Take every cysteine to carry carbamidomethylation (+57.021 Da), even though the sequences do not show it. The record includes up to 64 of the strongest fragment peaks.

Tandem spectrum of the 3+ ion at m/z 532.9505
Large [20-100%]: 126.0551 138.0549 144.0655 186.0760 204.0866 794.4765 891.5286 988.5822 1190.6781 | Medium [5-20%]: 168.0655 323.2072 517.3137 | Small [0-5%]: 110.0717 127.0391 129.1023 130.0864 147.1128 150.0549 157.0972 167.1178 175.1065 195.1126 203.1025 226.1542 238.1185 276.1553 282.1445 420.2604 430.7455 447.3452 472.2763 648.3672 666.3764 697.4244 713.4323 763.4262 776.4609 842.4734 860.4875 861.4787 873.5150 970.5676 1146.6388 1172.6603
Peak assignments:
| m/z | ion |
|---|---|
| 147.1128 | y1 |
| 276.1553 | y2 |
| 472.2763 | y4 |
| 697.4244 | y6 |
| 794.4765 | y7 |
| 891.5286 | y8 |
| 988.5822 | y9 |
| 203.1025 | b2 |
| 129.1023 | y1-H2O |
| 130.0864 | y1-NH3 |
| 776.4609 | y7-H2O |
| 873.5150 | y8-H2O |
| 970.5676 | y9-H2O |
| 282.1445 | b3-H2O |
| 175.1065 | a2 |
| 138.0549 | ox HexNAc fragment |
| 144.0655 | ox HexNAc fragment |
| 168.0655 | ox HexNAc-2H2O |
| 186.0760 | ox HexNAc-H2O |
| 204.0866 | ox HexNAc |
| 1190.6781 | Y0 |
| 167.1178 | internal PP-CO |
| 195.1126 | internal PP |
| 226.1542 | internal PK |
| 323.2072 | internal PPK |
| 420.2604 | internal PPPK |
| 517.3137 | internal PPPPK |
| 648.3672 | internal PPKPVE |
Top hit: TTPPPPKPVEK, carrying O-linked sugar of composition HexNAc2 (+406.159 Da) at an undetermined site
Match confidence: 0.90
Precursor neutral mass: 1595.830 Da

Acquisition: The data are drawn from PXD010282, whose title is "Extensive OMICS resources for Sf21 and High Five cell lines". Organisms in this study: Spodoptera frugiperda and Trichoplusia ni. Experimental condition: strain: Sf21; material: cells; extract: tryptic peptides, high pH reversed-phase prefractionated; method: MaxQuant Andromeda peak list, HCD FTMS. The enzyme used for digestion was trypsin. Peaks come from MaxQuant's processed lists, in which most multiply charged fragments are given as 1+.